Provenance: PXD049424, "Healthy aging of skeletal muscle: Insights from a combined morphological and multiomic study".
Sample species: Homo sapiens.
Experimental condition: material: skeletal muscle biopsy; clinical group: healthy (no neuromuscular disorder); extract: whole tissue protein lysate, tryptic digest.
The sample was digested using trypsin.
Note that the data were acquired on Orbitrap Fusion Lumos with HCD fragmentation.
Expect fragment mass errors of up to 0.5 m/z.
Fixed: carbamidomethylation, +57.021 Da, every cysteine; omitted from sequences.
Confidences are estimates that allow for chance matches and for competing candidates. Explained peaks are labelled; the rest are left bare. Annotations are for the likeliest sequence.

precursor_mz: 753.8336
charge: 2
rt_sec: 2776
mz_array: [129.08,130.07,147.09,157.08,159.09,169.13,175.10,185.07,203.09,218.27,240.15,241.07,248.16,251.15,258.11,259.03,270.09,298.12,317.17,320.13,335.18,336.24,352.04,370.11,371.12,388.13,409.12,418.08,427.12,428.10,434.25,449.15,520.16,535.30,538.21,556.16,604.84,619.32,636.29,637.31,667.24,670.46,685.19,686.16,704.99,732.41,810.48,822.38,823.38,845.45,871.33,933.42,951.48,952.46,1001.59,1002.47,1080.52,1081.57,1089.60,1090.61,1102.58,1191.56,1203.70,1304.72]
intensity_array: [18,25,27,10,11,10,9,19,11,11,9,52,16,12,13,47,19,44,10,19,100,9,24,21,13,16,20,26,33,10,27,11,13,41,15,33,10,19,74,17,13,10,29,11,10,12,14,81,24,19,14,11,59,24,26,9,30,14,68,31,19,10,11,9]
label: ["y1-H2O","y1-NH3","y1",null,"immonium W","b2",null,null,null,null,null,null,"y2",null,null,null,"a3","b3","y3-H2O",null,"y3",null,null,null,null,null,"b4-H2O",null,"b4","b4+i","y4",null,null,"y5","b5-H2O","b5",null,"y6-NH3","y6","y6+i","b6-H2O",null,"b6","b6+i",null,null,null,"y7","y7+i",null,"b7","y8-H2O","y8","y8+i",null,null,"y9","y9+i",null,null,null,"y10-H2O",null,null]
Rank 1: (-17.03)-QGEEEEWTTVSTK [99%]
Chemical formula: C64H95N15O27 | Monoisotopic mass: 1505.6522 Da | Mass error: +0.3 ppm | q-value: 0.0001 | Observed mass: 1505.653 Da | Residues whose order the peaks leave open: Q1-G2